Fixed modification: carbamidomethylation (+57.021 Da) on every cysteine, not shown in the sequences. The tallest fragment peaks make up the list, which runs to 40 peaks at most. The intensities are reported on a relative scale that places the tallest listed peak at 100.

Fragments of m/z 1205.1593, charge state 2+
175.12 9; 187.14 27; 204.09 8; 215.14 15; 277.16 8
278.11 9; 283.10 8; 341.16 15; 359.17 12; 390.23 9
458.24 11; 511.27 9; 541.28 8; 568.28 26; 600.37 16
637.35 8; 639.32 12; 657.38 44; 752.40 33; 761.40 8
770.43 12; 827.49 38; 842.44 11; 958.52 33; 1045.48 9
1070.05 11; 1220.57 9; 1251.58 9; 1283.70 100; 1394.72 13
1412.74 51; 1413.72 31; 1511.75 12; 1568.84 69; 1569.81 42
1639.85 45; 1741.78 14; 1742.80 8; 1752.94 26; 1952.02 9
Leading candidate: ATWVAGALAGVEPEVMGLGPIAATK, probability 90%
Monoisotopic mass: 2408.2774 Da; Precursor error: +11.1 ppm; Precursor neutral mass: 2408.304 Da; Peptide ends: one end was not made by the enzyme; Order not shown by the fragments: A1-W3, A5-A7, G10-V11, P13-V15, G17-L18, P20-I21, A22-K25
Matched peaks:
175.12 9 <?>; 187.14 27 <?>; 204.09 8 <?>; 215.14 15 <?>; 277.16 8 <?>
278.11 9 <?>; 283.10 8 <?>; 341.16 15 <b3-18>; 359.17 12 <b3>; 390.23 9 <y4>
458.24 11 <b4>; 511.27 9 <b5-18>; 541.28 8 <?>; 568.28 26 <b6-18>; 600.37 16 <y6>
637.35 8 <?>; 639.32 12 <b7-18>; 657.38 44 <y7>; 752.40 33 <b8-18>; 761.40 8 <?>
770.43 12 <b8>; 827.49 38 <y9>; 842.44 11 <?>; 958.52 33 <y10>; 1045.48 9 <?>
1070.05 11 <?>; 1220.57 9 <?>; 1251.58 9 <?>; 1283.70 100 <y13>; 1394.72 13 <y14-18>
1412.74 51 <y14>; 1413.72 31 <?>; 1511.75 12 <?>; 1568.84 69 <y16>; 1569.81 42 <?>
1639.85 45 <y17>; 1741.78 14 <?>; 1742.80 8 <?>; 1752.94 26 <y18>; 1952.02 9 <y21>

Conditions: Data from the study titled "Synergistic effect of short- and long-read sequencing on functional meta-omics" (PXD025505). Sample details: organism: human gut metagenome; material: feces; clinical group: healthy; extract: protein fraction from sequential DNA/RNA/protein extraction, in-gel tryptic digest. Proteolysis was carried out with trypsin. The instrument was Q Exactive HF.